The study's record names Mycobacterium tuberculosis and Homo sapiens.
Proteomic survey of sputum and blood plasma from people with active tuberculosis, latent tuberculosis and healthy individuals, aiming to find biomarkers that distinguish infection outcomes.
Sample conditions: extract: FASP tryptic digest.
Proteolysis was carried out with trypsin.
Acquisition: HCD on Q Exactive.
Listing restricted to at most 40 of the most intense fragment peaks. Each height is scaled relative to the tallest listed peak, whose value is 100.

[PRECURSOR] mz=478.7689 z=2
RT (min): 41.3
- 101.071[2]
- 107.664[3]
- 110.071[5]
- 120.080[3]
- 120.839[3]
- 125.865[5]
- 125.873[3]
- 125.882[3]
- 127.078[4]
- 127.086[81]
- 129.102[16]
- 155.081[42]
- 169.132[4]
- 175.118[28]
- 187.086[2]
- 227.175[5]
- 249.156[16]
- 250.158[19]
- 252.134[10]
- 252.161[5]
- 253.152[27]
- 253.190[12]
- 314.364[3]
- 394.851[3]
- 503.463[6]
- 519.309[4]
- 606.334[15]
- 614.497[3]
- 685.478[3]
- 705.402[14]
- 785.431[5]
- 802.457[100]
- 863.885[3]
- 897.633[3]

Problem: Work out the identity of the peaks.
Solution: 127.086: a2, 155.081: b2, 175.118: y1, 252.134: b3, 519.309: y4, 606.334: y5, 705.402: y6, 785.431: y7-NH3, 802.457: y7

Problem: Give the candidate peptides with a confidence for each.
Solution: GPPVSCIKR
Estimated confidence: 99%

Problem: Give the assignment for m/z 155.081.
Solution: At m/z 155.081 the ion is b2, which denotes the first 2 residues (GP), charge 1+.

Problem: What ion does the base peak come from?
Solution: The ion at m/z 802.457 is y7, corresponding to the last 7 residues (PVSCIKR), charge 1+.